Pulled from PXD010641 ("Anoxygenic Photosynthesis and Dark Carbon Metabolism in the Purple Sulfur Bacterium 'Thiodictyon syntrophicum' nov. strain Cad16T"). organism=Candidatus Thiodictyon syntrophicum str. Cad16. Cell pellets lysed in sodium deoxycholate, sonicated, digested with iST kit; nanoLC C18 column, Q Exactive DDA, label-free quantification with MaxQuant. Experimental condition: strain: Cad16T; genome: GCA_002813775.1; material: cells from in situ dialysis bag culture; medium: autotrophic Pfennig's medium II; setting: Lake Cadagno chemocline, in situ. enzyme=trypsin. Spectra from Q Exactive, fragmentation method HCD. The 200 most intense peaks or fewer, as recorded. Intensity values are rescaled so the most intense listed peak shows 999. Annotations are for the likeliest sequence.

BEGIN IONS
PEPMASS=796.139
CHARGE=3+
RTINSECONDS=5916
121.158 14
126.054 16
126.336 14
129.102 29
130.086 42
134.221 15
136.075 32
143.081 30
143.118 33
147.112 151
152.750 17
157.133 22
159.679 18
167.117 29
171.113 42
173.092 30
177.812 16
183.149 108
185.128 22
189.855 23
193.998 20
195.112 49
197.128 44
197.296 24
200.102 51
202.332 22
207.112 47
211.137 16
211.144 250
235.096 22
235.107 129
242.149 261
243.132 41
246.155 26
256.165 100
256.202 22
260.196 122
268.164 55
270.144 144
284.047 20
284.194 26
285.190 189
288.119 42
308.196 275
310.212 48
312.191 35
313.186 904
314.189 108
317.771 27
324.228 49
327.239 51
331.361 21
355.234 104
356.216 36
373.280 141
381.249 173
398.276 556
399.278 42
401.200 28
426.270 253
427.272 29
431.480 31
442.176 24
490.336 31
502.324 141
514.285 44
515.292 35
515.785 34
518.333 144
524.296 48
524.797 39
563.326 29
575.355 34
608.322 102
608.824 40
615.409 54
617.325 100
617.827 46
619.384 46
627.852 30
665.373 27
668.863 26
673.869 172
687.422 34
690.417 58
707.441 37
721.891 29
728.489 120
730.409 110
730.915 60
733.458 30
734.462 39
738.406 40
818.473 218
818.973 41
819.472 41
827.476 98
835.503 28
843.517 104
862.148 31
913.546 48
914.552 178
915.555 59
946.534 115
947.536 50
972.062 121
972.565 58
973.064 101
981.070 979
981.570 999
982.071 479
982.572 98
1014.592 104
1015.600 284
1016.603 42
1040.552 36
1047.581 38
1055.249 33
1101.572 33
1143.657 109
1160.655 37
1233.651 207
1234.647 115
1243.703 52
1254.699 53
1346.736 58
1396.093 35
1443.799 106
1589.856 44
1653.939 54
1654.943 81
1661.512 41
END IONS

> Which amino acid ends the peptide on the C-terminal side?
K, lysine.

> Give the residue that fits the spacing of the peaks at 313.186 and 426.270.
Taking the difference yields 113.084, in agreement with leucine or isoleucine (L/I), residue mass 113.084.

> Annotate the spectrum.
y18++ 13C: 981.57
y18++: 981.07
b4+: 313.19
a5+: 398.28
y18++ 13C2: 982.07
y9+: 1015.60
internal IPP: 308.20
internal ALG: 242.15
b5+: 426.27
internal IP: 211.14
y15-H2O++: 818.47
a4+: 285.19
y8+: 914.55
internal LGIP: 381.25
y1+: 147.11
internal PPLPL: 518.33
y3+: 373.28
y4+: 502.32
y2+: 260.20
y18-H2O++: 972.06
y6+: 728.49
y10+: 1143.66
internal IP-CO: 183.15
b4+ 13C: 314.19
y13+: 1443.80
y7+: 843.52
internal ALGI: 355.23
y18-H2O++ 13C2: 973.06
b3+: 256.17
y18++ 13C3: 982.57
y15++: 827.48
y15+ 13C: 1654.94
y8+ 13C: 915.56
y18-H2O++ 13C: 972.57
internal GIP: 268.16
y15+: 1653.94
y5+: 615.41
y11-NH3+: 1254.70
internal AQ: 200.10
internal LPL: 324.23
internal PP: 195.11
internal PPLPLT: 619.38
y1-NH3+: 130.09
internal TAD: 288.12
internal LG: 171.11
y9+ 13C: 1016.60
a5+ 13C: 399.28
y15-H2O++ 13C2: 819.47
internal IE: 243.13
y15-H2O++ 13C: 818.97
internal LIE: 356.22
internal PLT: 312.19
internal LG-CO: 143.12
b8+: 733.46
b2+: 143.08
internal TA: 173.09
y11-NH3++: 627.85
b5+ 13C: 427.27
internal PP-CO: 167.12
y1-H2O+: 129.10
y10-H2O++: 563.33
internal TADL: 401.20
internal LGI: 284.19
internal AL: 185.13
internal AL-CO: 157.13

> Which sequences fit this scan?
#1 AALGIPPLPLTAQQTADLIELIK | almost certain

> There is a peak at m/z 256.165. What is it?
At m/z 256.165: b3+, corresponding to the first 3 residues (AAL), charge 1+.